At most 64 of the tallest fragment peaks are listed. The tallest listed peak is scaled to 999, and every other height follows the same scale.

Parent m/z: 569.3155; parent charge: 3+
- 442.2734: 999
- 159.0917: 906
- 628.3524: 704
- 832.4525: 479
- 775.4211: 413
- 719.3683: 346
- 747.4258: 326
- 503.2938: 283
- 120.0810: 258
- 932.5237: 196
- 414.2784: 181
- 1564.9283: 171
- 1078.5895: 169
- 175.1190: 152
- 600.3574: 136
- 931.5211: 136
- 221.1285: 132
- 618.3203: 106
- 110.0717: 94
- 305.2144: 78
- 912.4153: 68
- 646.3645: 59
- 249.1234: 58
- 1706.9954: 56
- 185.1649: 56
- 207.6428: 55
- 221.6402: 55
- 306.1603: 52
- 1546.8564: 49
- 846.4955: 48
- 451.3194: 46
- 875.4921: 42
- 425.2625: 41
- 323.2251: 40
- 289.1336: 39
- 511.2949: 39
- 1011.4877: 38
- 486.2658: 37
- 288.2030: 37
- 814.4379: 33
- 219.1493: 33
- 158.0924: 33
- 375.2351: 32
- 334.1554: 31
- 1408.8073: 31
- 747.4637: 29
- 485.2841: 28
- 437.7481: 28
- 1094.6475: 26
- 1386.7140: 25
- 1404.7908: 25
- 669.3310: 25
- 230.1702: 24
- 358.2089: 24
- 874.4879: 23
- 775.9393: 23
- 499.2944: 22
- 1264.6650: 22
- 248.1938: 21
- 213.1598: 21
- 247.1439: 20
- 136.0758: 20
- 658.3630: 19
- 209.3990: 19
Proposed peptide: (tmtpro)-HWFVLTDQSLR [confident, 99%]
Calculated mass: 1704.9272 Da; Matched intensity: 82%; Bond coverage: 10 of 10; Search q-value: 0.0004; Taxon: Python bivittatus
Explained peaks:
- 442.2734: 999 <b1>
- 159.0917: 906 <imm W>
- 628.3524: 704 <b2>
- 832.4525: 479 <y7>
- 775.4211: 413 <b3>
- 719.3683: 346 <y6>
- 747.4258: 326 <a3>
- 503.2938: 283 <y4>
- 120.0810: 258 <imm F>
- 932.5237: 196 <none>
- 414.2784: 181 <a1>
- 1564.9283: 171 <none>
- 1078.5895: 169 <y9>
- 175.1190: 152 <y1>
- 600.3574: 136 <a2>
- 931.5211: 136 <y8>
- 221.1285: 132 <none>
- 618.3203: 106 <y5>
- 110.0717: 94 <imm H>
- 305.2144: 78 <cleaved tag>
- 912.4153: 68 <none>
- 646.3645: 59 <none>
- 249.1234: 58 <none>
- 1706.9954: 56 <none>
- 185.1649: 56 <int. VL-CO>
- 207.6428: 55 <none>
- 221.6402: 55 <b1++>
- 306.1603: 52 <int. WF-CO>
- 1546.8564: 49 <none>
- 846.4955: 48 <a4>
- 451.3194: 46 <none>
- 875.4921: 42 <none>
- 425.2625: 41 <none>
- 323.2251: 40 <none>
- 289.1336: 39 <none>
- 511.2949: 39 <none>
- 1011.4877: 38 <none>
- 486.2658: 37 <y4-NH3>
- 288.2030: 37 <y2>
- 814.4379: 33 <y7-H2O>
- 219.1493: 33 <int. FV-CO>
- 158.0924: 33 <y1-NH3>
- 375.2351: 32 <y3>
- 334.1554: 31 <int. WF>
- 1408.8073: 31 <none>
- 747.4637: 29 <none>
- 485.2841: 28 <y4-H2O>
- 437.7481: 28 <b4++>
- 1094.6475: 26 <none>
- 1386.7140: 25 <none>
- 1404.7908: 25 <none>
- 669.3310: 25 <none>
- 230.1702: 24 <none>
- 358.2089: 24 <y3-NH3>
- 874.4879: 23 <b4>
- 775.9393: 23 <none>
- 499.2944: 22 <none>
- 1264.6650: 22 <y10>
- 248.1938: 21 <none>
- 213.1598: 21 <int. VL>
- 247.1439: 20 <int. FV>
- 136.0758: 20 <none>
- 658.3630: 19 <none>
- 209.3990: 19 <none>

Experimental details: The sample was taken from Python bivittatus. Sample details: material: heart ventricle tissue; mixed: pooled feeding timepoints (TMT multiplex). Proteolytic enzyme: trypsin. The instrument in this experiment was Q Exactive HF-X. Where isotope peaks gave a fragment's charge, it was converted to its singly charged m/z.